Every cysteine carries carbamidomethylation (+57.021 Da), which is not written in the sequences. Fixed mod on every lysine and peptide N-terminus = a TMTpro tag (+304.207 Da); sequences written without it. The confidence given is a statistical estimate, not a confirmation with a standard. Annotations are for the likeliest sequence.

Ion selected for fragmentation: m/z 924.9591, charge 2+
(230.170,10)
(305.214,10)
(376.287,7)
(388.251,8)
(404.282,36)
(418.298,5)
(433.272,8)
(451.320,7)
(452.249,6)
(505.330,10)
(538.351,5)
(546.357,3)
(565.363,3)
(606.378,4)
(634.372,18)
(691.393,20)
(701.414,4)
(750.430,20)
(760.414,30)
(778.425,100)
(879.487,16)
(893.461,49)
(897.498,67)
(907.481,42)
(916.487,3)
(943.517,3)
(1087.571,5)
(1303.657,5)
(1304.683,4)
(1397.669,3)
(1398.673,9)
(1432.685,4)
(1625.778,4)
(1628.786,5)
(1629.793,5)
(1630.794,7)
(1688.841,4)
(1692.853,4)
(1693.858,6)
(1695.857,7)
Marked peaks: 451.320 = y_1 +K; 538.351 = y_2 +S; 701.414 = y_3 +Y; 1397.669 = y_8; 452.249 = b_1 +M[Oxidation]; 305.214 = tag ion
Sequence: M[Oxidation]PECYFYSK 90%
Monoisotopic mass: 1847.9083 Da; Mass error: -2.5 ppm; Bonds covered: 4 of 8; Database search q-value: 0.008; Order not fixed by the main ion series: P2-F6

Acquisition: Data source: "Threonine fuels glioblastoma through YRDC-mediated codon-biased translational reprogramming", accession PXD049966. The sample originates from Homo sapiens. Proteins were cut into peptides with trypsin. MS instrument: Orbitrap Fusion Lumos | fragmentation: HCD.